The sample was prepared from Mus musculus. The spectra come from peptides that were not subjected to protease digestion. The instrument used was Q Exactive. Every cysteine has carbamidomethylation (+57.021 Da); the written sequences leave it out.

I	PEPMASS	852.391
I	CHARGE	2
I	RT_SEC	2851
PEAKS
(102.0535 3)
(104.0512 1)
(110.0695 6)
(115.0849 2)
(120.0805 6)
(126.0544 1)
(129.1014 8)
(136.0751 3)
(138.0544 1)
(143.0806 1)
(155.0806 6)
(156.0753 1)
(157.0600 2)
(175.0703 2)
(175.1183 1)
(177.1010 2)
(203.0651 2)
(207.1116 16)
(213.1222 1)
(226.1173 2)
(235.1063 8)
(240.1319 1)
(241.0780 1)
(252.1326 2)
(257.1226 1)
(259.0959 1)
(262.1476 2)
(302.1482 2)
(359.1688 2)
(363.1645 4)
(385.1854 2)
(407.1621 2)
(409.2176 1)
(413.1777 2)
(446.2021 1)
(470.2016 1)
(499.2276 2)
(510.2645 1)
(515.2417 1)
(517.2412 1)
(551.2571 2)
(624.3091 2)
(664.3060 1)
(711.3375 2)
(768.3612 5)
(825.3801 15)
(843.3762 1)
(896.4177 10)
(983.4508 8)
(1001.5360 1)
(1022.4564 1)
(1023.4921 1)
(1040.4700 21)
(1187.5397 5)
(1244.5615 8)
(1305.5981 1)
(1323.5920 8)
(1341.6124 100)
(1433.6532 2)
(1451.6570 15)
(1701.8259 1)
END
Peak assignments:
| m/z | ion |
|---|---|
| 175.1183 | y1 |
| 262.1476 | y2 |
| 409.2176 | y3 |
| 510.2645 | y4 |
| 624.3091 | y5 |
| 711.3375 | y6 |
| 768.3612 | y7 |
| 825.3801 | y8 |
| 896.4177 | y9 |
| 983.4508 | y10 |
| 1040.4700 | y11 |
| 1187.5397 | y12 |
| 1244.5615 | y13 |
| 1341.6124 | y14 |
| 235.1063 | b2 |
| 363.1645 | b3 |
| 517.2412 | b5 |
| 664.3060 | b6 |
| 1022.4564 | y11-H2O |
| 1323.5920 | y14-H2O |
| 1451.6570 | y15-H2O |
| 499.2276 | b5-H2O |
| 207.1116 | a2 |
| 843.3762 | precursor-H2O²⁺ |
| 155.0806 | internal-PG |
| 226.1173 | internal-QP |
| 302.1482 | internal-PGF |
| 359.1688 | internal-PGFG |
| 446.2021 | internal-PGFGS |
| 120.0805 | Imm-F |
Best candidate: SFQPGFGSAGGSNTFSR
Chance of being right: 99%
Modifications: none; Calculated monoisotopic mass: 1702.7699 Da; Explained intensity: 81%; Taxon: Mus musculus; Precursor neutral mass: 1702.767 Da; Stretches of unproven order: S1-F2